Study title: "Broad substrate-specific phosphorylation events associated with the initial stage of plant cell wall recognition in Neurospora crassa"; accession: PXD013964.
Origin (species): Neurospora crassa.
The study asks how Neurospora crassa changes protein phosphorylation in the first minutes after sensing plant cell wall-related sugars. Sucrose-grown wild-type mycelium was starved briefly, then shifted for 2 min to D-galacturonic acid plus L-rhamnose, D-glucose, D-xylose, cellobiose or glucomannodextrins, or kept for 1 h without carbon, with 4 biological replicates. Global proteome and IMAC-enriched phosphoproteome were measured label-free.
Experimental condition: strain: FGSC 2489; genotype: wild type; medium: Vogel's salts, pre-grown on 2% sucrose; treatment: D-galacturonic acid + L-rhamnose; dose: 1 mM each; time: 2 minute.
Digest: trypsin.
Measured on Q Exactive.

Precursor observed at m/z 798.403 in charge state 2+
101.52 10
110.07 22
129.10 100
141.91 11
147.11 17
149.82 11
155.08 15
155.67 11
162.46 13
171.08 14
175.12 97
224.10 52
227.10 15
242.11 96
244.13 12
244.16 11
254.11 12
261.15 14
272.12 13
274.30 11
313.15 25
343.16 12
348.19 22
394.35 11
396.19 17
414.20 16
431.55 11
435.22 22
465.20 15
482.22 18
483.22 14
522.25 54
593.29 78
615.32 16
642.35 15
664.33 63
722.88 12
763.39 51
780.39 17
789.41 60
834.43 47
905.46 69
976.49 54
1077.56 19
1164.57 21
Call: ASTATSTAAAVAASSSGGK - probable, 90%
Modifications: none; Elemental formula: C63H110N20O28; Bonds covered: 13 of 18; Protein: tRNA(Phe) 7-[(3-amino-3-carboxypropyl)-4-demethylwyosine(37)-N(4)]-methyltransferase (NCU02014, Q7SFL8); Protein's organism: Neurospora crassa; Neutral mass: 1594.791 Da
Peak annotations: 129.10 (y1-H2O) | 147.11 (y1) | 242.11 (b3-H2O) | 244.13 (y3-NH3) | 261.15 (y3) | 313.15 (b4-H2O) | 348.19 (y4) | 414.20 (b5-H2O) | 435.22 (y5) | 522.25 (y6) | 593.29 (y7) | 664.33 (y8) | 763.39 (y9) | 789.41 (prec-H2O 2+) | 834.43 (y10) | 905.46 (y11) | 976.49 (y12) | 1077.56 (y13) | 1164.57 (y14)